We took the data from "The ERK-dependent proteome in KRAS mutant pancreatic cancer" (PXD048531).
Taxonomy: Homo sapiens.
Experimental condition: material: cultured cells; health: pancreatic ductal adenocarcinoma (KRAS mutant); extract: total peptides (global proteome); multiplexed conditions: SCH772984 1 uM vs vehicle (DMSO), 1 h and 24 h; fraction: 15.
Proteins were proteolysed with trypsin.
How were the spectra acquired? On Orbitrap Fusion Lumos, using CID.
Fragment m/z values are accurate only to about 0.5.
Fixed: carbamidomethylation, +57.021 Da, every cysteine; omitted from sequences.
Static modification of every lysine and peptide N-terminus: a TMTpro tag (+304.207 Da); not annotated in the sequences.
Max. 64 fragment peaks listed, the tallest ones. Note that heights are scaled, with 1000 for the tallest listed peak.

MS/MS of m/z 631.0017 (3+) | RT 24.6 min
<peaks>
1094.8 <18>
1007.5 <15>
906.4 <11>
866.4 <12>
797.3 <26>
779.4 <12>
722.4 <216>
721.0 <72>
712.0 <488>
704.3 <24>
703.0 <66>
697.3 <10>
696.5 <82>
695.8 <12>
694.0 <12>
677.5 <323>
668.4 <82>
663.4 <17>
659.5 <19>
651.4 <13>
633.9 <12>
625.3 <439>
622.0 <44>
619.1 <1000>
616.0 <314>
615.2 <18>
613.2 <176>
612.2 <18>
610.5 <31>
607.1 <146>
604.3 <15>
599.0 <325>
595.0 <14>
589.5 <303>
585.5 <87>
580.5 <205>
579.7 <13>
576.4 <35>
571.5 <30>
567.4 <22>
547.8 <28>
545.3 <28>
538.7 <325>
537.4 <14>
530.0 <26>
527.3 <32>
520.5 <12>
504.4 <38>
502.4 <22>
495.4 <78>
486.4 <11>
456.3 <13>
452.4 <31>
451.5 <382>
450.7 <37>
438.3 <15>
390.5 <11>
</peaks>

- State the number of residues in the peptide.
  Residue count: 14.

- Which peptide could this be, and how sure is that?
  SDGSAPSTSTASSK
Posterior probability: 0.99

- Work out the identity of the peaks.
  y1 = 451.5; y1 isotope = 452.4; b8-H2O++ = 495.4; b8++ = 504.4; y2 or b9-H2O++ = 538.7; b9++ = 547.8; y9-H2O++ = 576.4; y9++ = 585.5; b10-H2O++ = 589.5; b12-H2O++ = 668.4; b12++ = 677.5; y4 = 696.5; y4 isotope = 697.3; b5-H2O = 704.3; b13-H2O++ = 712.0; b13++ = 721.0; b5 = 722.4

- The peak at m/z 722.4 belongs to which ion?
  That's b5 at m/z 722.4, in other words the first 5 residues (SDGSA), charge 1+.